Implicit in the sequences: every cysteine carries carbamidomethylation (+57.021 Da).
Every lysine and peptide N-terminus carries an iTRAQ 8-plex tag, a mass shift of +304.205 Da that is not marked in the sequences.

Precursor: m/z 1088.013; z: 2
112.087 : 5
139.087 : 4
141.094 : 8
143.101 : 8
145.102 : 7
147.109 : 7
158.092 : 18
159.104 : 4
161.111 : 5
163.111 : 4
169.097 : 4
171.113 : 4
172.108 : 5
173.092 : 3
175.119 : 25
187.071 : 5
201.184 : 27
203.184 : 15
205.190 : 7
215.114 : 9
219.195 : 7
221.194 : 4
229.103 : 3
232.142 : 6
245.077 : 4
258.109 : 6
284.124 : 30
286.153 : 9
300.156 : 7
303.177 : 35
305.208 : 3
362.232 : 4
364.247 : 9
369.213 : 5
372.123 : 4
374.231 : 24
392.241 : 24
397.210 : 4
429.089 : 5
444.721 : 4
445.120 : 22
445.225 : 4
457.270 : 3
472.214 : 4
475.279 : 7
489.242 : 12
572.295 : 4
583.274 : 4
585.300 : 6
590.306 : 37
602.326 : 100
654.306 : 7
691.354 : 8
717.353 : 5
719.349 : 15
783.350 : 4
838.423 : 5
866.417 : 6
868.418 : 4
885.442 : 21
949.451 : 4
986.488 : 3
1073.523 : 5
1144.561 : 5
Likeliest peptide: SM(+15.99)DEFTASTPADLGEAGR
Posterior probability: 99%
Backbone bonds with an ion: 13 of 17
Order not shown by the fragments: M2-D3, F5-T6, P10-A11, G14-E15
Peak annotations: 602.33 [y6] | 590.31 [b3-CH4SO] | 303.18 [y3] | 284.12 [internal-PAD] | 175.12 [y1] | 392.24 [b1] | 885.44 [y9] | 158.09 [y1-NH3] | 719.35 [b4-CH4SO] | 489.24 [y5] | 286.15 [y3-NH3] | 364.25 [a1] | 215.11 [y2-NH3] | 475.28 [b2-CH4SO] | 654.31 [b3] | 300.16 [internal-ADL] | 258.11 [internal-GEA] | 866.42 [b5-CH4SO] | 232.14 [y2] | 585.30 [y6-NH3] | 717.35 [y7] | 112.09 [imm R-NH3] | 1144.56 [y12] | 187.07 [internal-AD] | 1073.52 [y11] | 472.21 [y5-NH3] | 397.21 [internal-PADL] | 169.10 [internal-PA] | 245.08 [internal-DE] | 171.11 [internal-LG] | 583.27 [internal-PADLGE] | 868.42 [y9-NH3] | 783.35 [b4] | 986.49 [y10] | 305.21 [whole tag] | 173.09 [internal-TA]

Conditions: organism=Rattus rattus. The sample: material: INS-1E insulinoma cells; strain: INS-1E. Proteins were digested with trypsin. Instrument: LTQ Orbitrap Velos; fragmentation: HCD.